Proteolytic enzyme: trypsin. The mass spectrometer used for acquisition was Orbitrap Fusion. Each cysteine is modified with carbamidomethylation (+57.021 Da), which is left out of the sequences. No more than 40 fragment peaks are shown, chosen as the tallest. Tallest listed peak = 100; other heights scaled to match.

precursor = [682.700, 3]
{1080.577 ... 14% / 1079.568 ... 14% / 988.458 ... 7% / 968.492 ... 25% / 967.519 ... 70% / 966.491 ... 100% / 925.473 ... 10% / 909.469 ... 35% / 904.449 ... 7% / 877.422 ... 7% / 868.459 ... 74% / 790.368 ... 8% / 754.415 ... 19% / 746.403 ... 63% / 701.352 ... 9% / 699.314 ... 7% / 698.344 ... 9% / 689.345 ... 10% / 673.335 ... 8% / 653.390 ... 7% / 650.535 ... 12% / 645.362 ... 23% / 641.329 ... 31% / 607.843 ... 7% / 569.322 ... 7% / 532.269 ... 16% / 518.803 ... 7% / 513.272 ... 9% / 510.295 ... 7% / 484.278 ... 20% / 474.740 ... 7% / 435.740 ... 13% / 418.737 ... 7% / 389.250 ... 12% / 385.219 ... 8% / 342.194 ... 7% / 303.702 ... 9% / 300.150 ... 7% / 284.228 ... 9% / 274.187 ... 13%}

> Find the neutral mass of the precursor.
Taking the proton mass 1.00728 off the m/z and then multiplying by 3 gives 2045.078 Da.

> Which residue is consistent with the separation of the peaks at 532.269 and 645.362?
The observed gap, 113.093, agrees with the residue mass of leucine or isoleucine (L/I), 113.084.

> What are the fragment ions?
y2 +VR 274.19, y4 +EE 532.27, y5 +L 645.36, y6 +T 746.40, y7 +Y 909.47, y8 +G 966.49, y9 +I 1079.57, b6 641.33, b7 +I 754.42, b8 +N 868.46, b9 +V 967.52, y3-H2O 385.22, y8-H2O^2 474.74, y9 isotope 1080.58

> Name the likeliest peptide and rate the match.
MPILGEINVIGYTLEEVR (99%)

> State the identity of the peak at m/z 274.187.
m/z 274.187: y2, the last 2 residues (VR), charge 1+.

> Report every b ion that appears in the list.
b6, b7, b8 and b9.